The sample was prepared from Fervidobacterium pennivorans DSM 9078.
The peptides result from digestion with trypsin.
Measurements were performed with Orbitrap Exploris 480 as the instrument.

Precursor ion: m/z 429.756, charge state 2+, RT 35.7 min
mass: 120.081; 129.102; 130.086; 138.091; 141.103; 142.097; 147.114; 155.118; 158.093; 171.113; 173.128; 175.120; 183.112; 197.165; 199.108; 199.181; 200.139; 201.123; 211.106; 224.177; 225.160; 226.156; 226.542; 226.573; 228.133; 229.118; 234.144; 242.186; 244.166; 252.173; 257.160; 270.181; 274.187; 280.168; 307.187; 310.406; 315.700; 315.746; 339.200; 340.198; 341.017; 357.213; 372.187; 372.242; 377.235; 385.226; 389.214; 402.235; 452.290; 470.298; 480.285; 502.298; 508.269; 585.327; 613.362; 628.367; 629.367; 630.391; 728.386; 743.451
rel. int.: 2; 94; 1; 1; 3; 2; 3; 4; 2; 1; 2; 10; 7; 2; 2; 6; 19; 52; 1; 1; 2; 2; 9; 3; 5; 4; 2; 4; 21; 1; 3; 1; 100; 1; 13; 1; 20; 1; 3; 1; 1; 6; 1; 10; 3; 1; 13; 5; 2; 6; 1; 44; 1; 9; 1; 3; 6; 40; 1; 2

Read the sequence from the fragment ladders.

The uncharged mass of the precursor at m/z 429.756 (2+) is 857.497 Da.

Start at 19.018 (water plus a proton) and follow the y series from the C-terminus:
y1 175.120: +156.102 = R
y2 274.187: +99.067 = V
y3 389.214: +115.027 = D
y4 502.298: +113.084 = L/I
y5 630.391: +128.093 = K
Mass difference, last y ion to MH+: 228.11 = possibly D + L/I, or E + V (order not shown)

b ions in order from the N-terminus, measured from a proton (1.007):
b2 229.118: +228.111 = possibly D + L/I, or E + V, or M + P (order not shown)
b3 357.213: +128.095 = K
b4 470.298: +113.085 = L/I
b5 585.327: +115.029 = D
What remains between the final b ion and the whole peptide (MH+, less water)? 255.17 = possibly R + V (order not shown)

Partial sequence: [228.111]KLDVR. L is written for L/I.

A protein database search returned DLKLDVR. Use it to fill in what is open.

Gap 228.111 -> DL (228.111)
Whole peptide: calculated 857.497 Da, measured 857.497.

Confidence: near certain, 99%
Interpreted peaks: 158.09: y1-17; 175.12: y1; 201.12: a2; 211.11: b2-18; 229.12: b2; 242.19: int. LK; 257.16: y2-17; 274.19: y2; 307.19: y5-17(2+); 315.70: y5(2+); 339.20: b3-18; 357.21: b3; 372.19: y3-17; 372.24: y6(2+); 389.21: y3; 452.29: b4-18; 470.30: b4; 502.30: y4; 585.33: b5; 613.36: y5-17; 630.39: y5